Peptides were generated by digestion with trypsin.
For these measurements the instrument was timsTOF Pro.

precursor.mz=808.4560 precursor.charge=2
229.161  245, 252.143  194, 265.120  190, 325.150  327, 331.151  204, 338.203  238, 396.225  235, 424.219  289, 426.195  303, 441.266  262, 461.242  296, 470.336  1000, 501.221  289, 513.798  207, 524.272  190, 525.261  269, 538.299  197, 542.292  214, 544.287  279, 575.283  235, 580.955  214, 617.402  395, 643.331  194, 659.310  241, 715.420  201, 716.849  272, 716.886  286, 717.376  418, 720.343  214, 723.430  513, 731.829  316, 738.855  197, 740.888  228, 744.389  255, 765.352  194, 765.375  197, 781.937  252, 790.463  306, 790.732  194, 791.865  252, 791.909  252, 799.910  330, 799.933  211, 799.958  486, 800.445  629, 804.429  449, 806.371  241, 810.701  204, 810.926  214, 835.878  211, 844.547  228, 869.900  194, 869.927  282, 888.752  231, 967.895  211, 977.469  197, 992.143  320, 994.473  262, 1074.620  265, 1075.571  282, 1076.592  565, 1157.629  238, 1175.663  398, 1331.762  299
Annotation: 470.336 is y(4), 1175.663 is y(10), 617.402 is y(5), 325.150 is b(4)-NH3, 1331.762 is y(12), 424.219 is b(5)-NH3, 525.261 is b(6)-NH3, 1074.620 is y(9), 542.292 is b(6), 799.933 is p-NH3^2, 643.331 is b(7), 524.272 is b(6)-H2O
Ranked matches:
#1 GNIGVTTENIFPIIK | fairly confident
Chemical formula: C74H122N18O22; Calculated monoisotopic mass: 1614.8981 Da; Error: -0.4 ppm; Share of listed intensity explained: 22%; Bond coverage: 6 of 14; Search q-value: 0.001; Measured neutral mass: 1614.897 Da